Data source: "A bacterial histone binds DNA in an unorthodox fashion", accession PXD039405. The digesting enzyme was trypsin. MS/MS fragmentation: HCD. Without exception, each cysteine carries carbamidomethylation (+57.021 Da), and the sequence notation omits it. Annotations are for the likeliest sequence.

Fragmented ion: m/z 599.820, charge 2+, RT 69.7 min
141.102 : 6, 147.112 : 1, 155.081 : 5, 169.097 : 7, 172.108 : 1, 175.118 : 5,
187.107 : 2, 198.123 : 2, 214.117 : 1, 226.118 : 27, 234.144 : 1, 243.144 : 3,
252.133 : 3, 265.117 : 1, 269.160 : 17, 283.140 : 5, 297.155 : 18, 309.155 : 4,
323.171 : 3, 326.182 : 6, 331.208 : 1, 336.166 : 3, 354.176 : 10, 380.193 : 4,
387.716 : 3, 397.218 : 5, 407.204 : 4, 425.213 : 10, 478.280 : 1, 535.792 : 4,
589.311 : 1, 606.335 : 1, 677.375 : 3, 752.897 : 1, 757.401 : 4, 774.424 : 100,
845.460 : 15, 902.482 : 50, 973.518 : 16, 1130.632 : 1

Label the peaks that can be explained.
  175.118 y1 +R
  331.208 y3 +GV
  478.280 y4 +F
  606.335 y5 +Q
  677.375 y6 +A
  774.424 y7 +P
  387.716 y7(2+)
  845.460 y8 +A
  902.482 y9 +G
  973.518 y10 +A
  535.792 y11(2+) +P
  226.118 b3 +AGP
  297.155 b4 +A
  354.176 b5 +G
  425.213 b6 +A
  589.311 y5-NH3
  757.401 y7-NH3
  336.166 b5-H2O
  407.204 b6-H2O
  198.123 a3
  269.160 a4
  326.182 a5
  397.218 a6
  141.102 PA-CO internal
  155.081 GP internal
  169.097 PA internal
  283.140 GPAG internal

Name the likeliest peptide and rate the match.
AGPAGAPAQFGVR - 99%

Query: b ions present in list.
b3, b4, b5 and b6.